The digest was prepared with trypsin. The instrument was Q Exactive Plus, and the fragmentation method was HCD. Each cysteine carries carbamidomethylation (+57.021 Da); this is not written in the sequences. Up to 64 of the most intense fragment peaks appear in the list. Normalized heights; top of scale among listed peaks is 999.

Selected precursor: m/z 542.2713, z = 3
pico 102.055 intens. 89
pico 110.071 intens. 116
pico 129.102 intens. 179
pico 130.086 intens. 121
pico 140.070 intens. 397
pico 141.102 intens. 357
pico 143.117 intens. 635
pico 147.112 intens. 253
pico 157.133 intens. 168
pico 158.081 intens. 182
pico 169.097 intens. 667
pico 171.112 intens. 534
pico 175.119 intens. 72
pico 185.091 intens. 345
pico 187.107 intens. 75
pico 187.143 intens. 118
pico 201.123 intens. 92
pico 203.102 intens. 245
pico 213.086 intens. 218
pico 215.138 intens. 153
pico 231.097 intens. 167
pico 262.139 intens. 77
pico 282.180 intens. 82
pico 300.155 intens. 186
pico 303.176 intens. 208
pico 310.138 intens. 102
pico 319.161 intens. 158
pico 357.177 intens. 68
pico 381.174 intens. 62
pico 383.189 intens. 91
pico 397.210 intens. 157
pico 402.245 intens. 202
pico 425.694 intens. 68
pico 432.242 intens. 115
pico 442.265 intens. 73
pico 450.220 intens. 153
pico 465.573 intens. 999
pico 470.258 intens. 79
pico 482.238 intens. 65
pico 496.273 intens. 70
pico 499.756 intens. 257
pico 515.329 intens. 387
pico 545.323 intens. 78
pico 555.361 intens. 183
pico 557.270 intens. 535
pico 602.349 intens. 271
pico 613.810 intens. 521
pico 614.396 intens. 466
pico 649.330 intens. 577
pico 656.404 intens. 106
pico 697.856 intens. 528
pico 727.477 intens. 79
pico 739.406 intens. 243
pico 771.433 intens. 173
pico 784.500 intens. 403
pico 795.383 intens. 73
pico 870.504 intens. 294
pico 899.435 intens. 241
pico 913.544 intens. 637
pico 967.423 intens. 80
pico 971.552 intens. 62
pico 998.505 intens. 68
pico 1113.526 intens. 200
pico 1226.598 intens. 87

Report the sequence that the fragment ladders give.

The neutral mass of the precursor (m/z 542.2713, 3+) is 1623.792 Da.

Reading from the C-terminal end, the y series starts at water plus a proton (19.018):
y1 147.112: +128.094 = K
y2 262.139: +115.027 = D
y3 319.161: +57.022 = G
y4 432.242: +113.081 = L/I
y5 545.323: +113.081 = L/I
y6 602.349: +57.026 = G
y7 739.406: +137.057 = H
y8 899.435: +160.029 = C(+57.02)
y9 998.505: +99.070 = V
y10 1113.526: +115.021 = D
What is left from the last y ion to MH+: 511.27 = an unassigned stretch

These steps get as far as [gap 511.27]DVCHGLLGDK, leaving the gaps open. L stands for leucine or isoleucine, which have the same mass.

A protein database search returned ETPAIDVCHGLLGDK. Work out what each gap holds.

The gap of 511.27 is ETPAI, calculated 511.264.
Peptide mass: 1623.793 Da (calculated).

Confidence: very strong
Fragment ions:
y1 147.112
y2 262.139
y3 319.161
y4 432.242
y5 545.323
y6 602.349
y7 739.406
y8 899.435
y8++ 450.220
y9 998.505
y9++ 499.756
y10 1113.526
y10++ 557.270
y11++ 613.810
y12++ 649.330
y13++ 697.856
y13+++ 465.573
b2 231.097
y1-H2O 129.102
y1-NH3 130.086
b2-H2O 213.086
b3-H2O 310.138
b4-H2O 381.174
a1 102.055
a2 203.102
a3 300.155
int(PAI) 282.180
int(PAIDV) 496.273
immonium H 110.071
Looks chimeric with: AVEGLVLVGAR, 2+, precursor 542.33. Ions: b2 171.112, y1 175.119, y3 303.176, b4 357.177, y4 402.245, b5 470.258, y5 515.329, y6 614.396, y7 727.477, y8 784.500, y9 913.544